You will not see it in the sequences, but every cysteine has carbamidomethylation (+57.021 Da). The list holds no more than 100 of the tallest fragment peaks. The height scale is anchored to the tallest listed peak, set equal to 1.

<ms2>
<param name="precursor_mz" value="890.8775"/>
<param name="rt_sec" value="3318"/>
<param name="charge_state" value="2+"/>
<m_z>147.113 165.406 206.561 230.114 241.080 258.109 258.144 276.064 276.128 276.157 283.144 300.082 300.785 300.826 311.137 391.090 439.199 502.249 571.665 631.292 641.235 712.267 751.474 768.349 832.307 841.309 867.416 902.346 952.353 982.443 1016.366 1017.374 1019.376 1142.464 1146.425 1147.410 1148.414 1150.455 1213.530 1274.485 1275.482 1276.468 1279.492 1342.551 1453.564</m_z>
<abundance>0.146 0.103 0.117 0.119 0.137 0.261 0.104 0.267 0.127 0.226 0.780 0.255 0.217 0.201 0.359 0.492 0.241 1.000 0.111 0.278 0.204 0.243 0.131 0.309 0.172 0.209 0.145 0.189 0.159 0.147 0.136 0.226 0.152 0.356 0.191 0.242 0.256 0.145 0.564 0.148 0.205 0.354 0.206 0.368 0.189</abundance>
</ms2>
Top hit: YFQEACDVHEPEEK
How sure: 99%
Calculated mass: 1779.7410 Da
Error: -0.3 ppm
Intensity explained: 49%
Protein: IQ motif containing GTPase activating protein 2 (Iqgap2, A0A8I6AM38)
Residues: 1178-1191
Protein's organism: Rattus norvegicus
Neutral mass: 1779.740 Da
Residues whose order the peaks leave open: Y1-F2, E4-A5, P11-E12
Marked peaks: 502.249 is y4 | 283.144 is a2 | 1342.551 is y11 | 311.137 is b2 | 1142.464 is y9 | 768.349 is y6 | 631.292 is y5 | 276.064 is internal CD | 258.109 is internal QE | 439.199 is b3 | 276.157 is y2 | 1279.492 is b10 | 982.443 is y8 | 147.113 is y1 | 867.416 is y7 | 1150.455 is b9 | 230.114 is internal QE-CO | 258.144 is y2-H2O

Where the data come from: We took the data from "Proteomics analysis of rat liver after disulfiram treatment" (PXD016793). Organism(s): Rattus norvegicus. Sample details: strain: Sprague-Dawley; material: liver; treatment: none (standard diet alone); dose: 0 mg/kg body weight; medium: standard diet; time: 12 weeks. Peptides were generated by digestion with trypsin. Mass spectrometer Q Exactive, fragmentation HCD.